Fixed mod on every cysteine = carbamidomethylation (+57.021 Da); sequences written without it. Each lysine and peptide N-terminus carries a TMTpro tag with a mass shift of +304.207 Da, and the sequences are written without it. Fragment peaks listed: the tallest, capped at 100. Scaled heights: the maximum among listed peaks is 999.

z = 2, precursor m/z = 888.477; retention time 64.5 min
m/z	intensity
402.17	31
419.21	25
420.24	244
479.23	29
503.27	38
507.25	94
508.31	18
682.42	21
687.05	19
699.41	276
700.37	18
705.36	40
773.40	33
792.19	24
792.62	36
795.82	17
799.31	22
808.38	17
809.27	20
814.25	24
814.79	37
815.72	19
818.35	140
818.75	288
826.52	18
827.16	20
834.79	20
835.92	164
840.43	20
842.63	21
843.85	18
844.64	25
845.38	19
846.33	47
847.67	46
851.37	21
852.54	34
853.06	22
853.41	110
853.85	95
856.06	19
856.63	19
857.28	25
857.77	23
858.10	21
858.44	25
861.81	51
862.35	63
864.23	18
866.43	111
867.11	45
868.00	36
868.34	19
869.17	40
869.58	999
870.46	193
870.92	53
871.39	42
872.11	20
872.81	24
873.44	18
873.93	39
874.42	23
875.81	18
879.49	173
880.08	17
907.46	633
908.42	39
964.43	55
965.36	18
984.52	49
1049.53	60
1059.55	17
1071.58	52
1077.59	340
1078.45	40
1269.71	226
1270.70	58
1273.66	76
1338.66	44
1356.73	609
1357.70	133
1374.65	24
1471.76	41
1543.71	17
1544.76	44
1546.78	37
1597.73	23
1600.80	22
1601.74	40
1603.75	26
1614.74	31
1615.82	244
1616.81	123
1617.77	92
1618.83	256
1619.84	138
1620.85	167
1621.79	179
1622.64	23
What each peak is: y9 = 869.58, b6 = 907.46, y14 = 1356.73, b8 = 1077.59, y7 = 699.41, b1 = 420.24, y13 = 1269.71, y9 M+1 = 870.46, y14 M+1 = 1357.70, b2 = 507.25, b10 = 1273.66, a8 = 1049.53, y13 M+1 = 1270.70, b7 = 964.43, y11 = 1071.58, y10 = 984.52, y14-H2O = 1338.66, b13 = 1544.76, b14 = 1601.74, b4 = 705.36, b8 M+1 = 1078.45, b6 M+1 = 908.42, y5 = 503.27, y9-NH3 = 852.54, y4 = 402.17, a2 = 479.23, b11 = 1374.65, y7-NH3 = 682.42, b2 M+1 = 508.31, b7 M+1 = 965.36, y7 M+1 = 700.37, b8-H2O = 1059.55
Peptide candidates: {"DSPTSDGLPVTGIGR": "99%"}
Chemical formula: C69[13C]7H127N19[15N]2O27; Theoretical neutral mass: 1774.9386 Da; Bonds covered: 11 of 14; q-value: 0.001; Cleavage: one end was not made by the enzyme

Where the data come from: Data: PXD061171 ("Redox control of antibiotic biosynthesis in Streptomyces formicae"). Source organism: Streptomyces formicae. Experimental condition: material: whole-cell biomass; medium: SFM agar; time: 5 days growth. Digested with trypsin. The instrument in this experiment was Orbitrap Eclipse; ions were fragmented by CID. Fragment masses are of low resolution, good to about 0.5 m/z.